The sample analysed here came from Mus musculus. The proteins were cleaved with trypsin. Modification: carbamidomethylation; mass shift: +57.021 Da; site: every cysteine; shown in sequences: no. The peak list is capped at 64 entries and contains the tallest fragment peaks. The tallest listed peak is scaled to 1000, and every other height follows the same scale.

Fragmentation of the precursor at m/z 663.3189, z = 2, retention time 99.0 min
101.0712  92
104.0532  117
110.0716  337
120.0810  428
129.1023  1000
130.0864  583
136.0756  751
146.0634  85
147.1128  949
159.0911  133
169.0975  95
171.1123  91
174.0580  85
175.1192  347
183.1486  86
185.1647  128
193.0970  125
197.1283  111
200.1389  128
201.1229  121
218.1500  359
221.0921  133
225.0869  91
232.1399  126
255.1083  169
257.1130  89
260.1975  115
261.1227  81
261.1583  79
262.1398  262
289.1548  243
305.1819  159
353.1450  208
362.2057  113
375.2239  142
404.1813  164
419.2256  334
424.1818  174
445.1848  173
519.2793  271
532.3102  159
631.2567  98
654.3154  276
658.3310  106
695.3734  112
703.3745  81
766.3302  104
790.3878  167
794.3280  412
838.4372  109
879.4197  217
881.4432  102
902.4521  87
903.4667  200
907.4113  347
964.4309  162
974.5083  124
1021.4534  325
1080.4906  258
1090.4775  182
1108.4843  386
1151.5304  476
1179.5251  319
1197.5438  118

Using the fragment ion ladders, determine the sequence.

Converting the precursor at m/z 663.3189 (2+) to neutral mass gives 1324.623 Da.

y fragments, read from the C-terminus, starting with one water and one proton (19.018):
y1 147.1128: +128.0950 = K
y2 218.1500: +71.0372 = A
y3 305.1819: +87.0319 = S
y4 362.2057: +57.0238 = G
y5 419.2256: +57.0199 = G
y6 532.3102: +113.0846 = L/I
y7 695.3734: +163.0632 = Y
y8 881.4432: +186.0698 = W
Subtracting the last y ion from MH+: 444.19 = a gap, not read here

b ladder (N-terminus first), start = proton (1.007):
b1 174.0580: +173.0507 = M with the terminal +42.01
b3 445.1848: +271.1268 = a gap that fits D + R (order open)
b4 631.2567: +186.0719 = W
b5 794.3280: +163.0713 = Y
b6 907.4113: +113.0833 = L/I
b7 964.4309: +57.0196 = G
b8 1021.4534: +57.0225 = G
b9 1108.4843: +87.0309 = S
b10 1179.5251: +71.0408 = A
Whole peptide (MH+, less water) minus the last b ion: 128.09 = K

Sequence with mass gaps: (ac)-M<271.1268>WYLGGSAK. Read L as L or I.

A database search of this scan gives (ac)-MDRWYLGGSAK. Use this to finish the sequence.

271.1268: DR, 271.128 by calculation
Peptide mass: 1324.623 Da (calculated).

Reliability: firm, 99%
Assignments: 147.1128 y1, 218.1500 y2, 305.1819 y3, 362.2057 y4, 419.2256 y5, 532.3102 y6, 695.3734 y7, 881.4432 y8, 519.2793 y9 2+, 174.0580 b1, 445.1848 b3, 631.2567 b4, 794.3280 b5, 907.4113 b6, 964.4309 b7, 1021.4534 b8, 1108.4843 b9, 1179.5251 b10, 129.1023 y1-H2O, 130.0864 y1-NH3, 200.1389 y2-H2O, 201.1229 y2-NH3, 1090.4775 b9-H2O, 146.0634 a1, 766.3302 a5, 879.4197 a6, 1080.4906 a9, 1151.5304 a10, 654.3154 parent-H2O 2+, 171.1123 int LG, 104.0532 immonium M, 136.0756 immonium Y, 159.0911 immonium W